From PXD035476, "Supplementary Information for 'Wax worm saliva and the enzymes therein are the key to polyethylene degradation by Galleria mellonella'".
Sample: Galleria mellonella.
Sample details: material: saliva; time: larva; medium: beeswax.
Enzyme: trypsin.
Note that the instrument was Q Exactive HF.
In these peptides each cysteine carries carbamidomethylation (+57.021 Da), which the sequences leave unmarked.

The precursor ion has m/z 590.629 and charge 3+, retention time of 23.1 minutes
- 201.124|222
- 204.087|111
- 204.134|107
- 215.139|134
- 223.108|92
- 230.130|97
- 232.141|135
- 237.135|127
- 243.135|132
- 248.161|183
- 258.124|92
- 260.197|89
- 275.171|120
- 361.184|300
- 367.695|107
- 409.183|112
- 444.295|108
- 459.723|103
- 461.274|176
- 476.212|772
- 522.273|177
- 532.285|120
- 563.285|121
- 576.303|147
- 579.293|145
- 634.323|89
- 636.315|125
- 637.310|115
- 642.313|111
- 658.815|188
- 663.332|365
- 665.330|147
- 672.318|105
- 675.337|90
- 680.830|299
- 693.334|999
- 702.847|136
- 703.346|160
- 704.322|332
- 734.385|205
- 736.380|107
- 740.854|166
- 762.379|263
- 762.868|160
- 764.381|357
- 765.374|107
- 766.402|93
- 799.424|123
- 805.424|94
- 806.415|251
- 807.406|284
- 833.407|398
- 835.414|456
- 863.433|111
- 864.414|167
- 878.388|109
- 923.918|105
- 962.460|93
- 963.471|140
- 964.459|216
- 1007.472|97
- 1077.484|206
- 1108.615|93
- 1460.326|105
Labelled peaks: 248.161 y2 +TK, 461.274 y5 +GGV, 576.303 y6 +D, 663.332 y7 +S, 764.381 y8 +T, 835.414 y9 +A, 964.459 y10 +E, 237.135 b2 +HV, 409.183 b4 +GD, 522.273 b5 +L, 579.293 b6 +G, 693.334 b7 +N, 806.415 b8 +I, 459.723 b9-NH3++
Best candidate: HVGDLGNIEATSDGGVTK
Match confidence: 99%
Modified residues: none; Monoisotopic mass: 1768.8592 Da; Bonds covered: 12 of 17; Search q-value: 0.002; Source protein: Superoxide dismutase [Cu-Zn] (LOC113511438, A0ABM3MW86); Residues: 79-96; Taxon: Galleria mellonella; Residues the ladder does not order: H1-V2, G3-D4, G14-V16, T17-K18